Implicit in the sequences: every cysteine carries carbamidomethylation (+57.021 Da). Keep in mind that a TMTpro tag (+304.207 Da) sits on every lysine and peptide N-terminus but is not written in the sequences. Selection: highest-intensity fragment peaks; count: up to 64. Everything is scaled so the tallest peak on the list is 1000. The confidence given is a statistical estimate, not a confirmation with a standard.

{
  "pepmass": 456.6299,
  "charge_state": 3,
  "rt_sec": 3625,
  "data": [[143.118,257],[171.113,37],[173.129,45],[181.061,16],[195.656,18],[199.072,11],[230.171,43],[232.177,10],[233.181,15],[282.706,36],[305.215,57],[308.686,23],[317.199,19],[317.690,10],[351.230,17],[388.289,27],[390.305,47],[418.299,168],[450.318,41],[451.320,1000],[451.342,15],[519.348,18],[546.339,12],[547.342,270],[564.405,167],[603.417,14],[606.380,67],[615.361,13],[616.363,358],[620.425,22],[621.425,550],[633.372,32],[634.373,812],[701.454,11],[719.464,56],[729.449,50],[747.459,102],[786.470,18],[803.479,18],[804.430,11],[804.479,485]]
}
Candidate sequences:
1. IESIGLK (confidence 0.45)
2. IESLGIK (confidence 0.45)
3. LESLGLK (confidence 0.05)
Neutral mass: 1366.868 Da
Annotated peaks (top candidate):
143.118 → internal IG-CO
171.113 → internal IG
282.706 → y(2)(2+)
305.215 → whole tag
390.305 → a(1)
418.299 → b(1)
451.320 → y(1)
519.348 → a(2)
547.342 → b(2)
564.405 → y(2)
603.417 → y(3)-H2O
606.380 → a(3)
616.363 → b(3)-H2O
621.425 → y(3)
634.373 → b(3)
719.464 → a(4)
729.449 → b(4)-H2O
747.459 → b(4)
786.470 → b(5)-H2O
804.479 → b(5)

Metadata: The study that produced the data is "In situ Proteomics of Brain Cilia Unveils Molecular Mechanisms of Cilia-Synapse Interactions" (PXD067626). Sample from Mus musculus. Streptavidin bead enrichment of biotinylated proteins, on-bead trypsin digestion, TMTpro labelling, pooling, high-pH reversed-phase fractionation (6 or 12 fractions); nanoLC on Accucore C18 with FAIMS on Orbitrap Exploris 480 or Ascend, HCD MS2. The sample: extract: streptavidin-enriched biotinylated proteins; fraction: fraction 8. Proteolysis: trypsin. Tandem mass spectra were obtained by HCD.